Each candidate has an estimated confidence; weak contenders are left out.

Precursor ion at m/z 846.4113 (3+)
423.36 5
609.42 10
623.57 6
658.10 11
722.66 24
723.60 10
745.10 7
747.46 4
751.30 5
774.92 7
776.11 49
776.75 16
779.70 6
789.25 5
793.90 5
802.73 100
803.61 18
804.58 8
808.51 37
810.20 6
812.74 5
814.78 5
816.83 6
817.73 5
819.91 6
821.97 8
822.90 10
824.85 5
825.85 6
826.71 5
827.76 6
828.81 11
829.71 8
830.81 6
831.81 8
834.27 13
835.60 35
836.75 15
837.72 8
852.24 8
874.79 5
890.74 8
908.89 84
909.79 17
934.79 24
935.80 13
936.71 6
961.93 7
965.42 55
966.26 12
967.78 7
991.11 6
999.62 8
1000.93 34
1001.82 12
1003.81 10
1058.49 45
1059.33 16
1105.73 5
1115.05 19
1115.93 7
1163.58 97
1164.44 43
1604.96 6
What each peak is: 623.57 [y5] | 967.78 [y8] | 802.73 [y14 2+] | 852.24 [y15 2+] | 908.89 [y16 2+] | 965.42 [y17 2+] | 1000.93 [y18 2+] | 1058.49 [y19 2+] | 776.11 [y21 3+] | 808.51 [y22 3+] | 423.36 [b4] | 609.42 [b6] | 722.66 [b7] | 835.60 [b8] | 934.79 [b9] | 745.10 [y13-H2O 2+] | 1105.73 [y20-H2O 2+] | 1003.81 [a10] | 723.60 [b7 isotope] | 836.75 [b8 isotope] | 935.80 [b9 isotope]
Candidate: DPPLDALIVPSEDAHQSEYVADR
Conf.: 0.90
Modified residues: none
Error: +1.5 ppm
Share of listed intensity explained: 55%
Precursor neutral mass: 2536.212 Da

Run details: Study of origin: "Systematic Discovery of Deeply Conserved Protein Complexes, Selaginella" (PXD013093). The sample was prepared from Selaginella moellendorffii. Sample details: run type: fraction series; material: green tissue; extract: native protein extract, size exclusion chromatography; fraction: SEC fraction 20. The enzyme used for digestion was trypsin. Run on Orbitrap Fusion Lumos. Fragment m/z values are accurate only to about 0.5.